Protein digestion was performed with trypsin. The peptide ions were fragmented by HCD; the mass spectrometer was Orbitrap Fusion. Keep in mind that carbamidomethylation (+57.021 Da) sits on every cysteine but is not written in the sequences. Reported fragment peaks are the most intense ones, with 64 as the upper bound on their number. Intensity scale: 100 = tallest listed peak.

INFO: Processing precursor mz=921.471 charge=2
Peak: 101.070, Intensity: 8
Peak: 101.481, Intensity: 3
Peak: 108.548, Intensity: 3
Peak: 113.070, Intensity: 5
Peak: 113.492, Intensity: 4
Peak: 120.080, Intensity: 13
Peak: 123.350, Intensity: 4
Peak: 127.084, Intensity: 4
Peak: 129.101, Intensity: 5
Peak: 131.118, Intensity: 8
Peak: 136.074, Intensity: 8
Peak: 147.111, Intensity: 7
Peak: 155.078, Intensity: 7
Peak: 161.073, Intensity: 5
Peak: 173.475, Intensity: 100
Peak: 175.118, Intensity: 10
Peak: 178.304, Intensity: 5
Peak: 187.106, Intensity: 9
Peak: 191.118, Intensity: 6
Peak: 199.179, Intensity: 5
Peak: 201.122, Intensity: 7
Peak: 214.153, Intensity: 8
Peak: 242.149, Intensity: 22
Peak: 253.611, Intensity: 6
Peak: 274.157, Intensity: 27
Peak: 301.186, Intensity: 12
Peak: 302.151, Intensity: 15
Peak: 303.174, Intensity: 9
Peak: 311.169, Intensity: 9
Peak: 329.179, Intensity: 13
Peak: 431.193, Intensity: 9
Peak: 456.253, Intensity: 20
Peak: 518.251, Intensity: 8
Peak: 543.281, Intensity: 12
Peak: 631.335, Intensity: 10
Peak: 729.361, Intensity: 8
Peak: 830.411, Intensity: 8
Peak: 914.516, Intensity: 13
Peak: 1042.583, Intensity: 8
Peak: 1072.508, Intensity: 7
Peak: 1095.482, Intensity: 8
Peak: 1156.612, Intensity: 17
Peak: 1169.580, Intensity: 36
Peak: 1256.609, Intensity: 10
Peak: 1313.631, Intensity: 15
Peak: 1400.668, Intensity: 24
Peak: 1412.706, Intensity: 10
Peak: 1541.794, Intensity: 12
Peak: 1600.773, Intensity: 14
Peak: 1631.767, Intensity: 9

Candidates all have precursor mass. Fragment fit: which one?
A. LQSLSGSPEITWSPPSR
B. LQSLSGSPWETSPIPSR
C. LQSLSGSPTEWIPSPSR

A = LQSLSGSPEITWSPPSR. How many b and y ions match? 12 for A, 8 for B and 9 for C.

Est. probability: 99%
What each peak is:
| m/z | ion |
|---|---|
| 101.070 | Q immonium |
| 175.118 | y(1) |
| 214.153 | a(2) |
| 242.149 | b(2) |
| 301.186 | a(3) |
| 311.169 | b(3)-H2O |
| 329.179 | b(3) |
| 456.253 | y(4) |
| 543.281 | y(5) |
| 729.361 | y(6) |
| 830.411 | y(7) |
| 1169.580 | y(10) |
| 1256.609 | y(11) |
| 1313.631 | y(12) |
| 1400.668 | y(13) |
| 1600.773 | y(15) |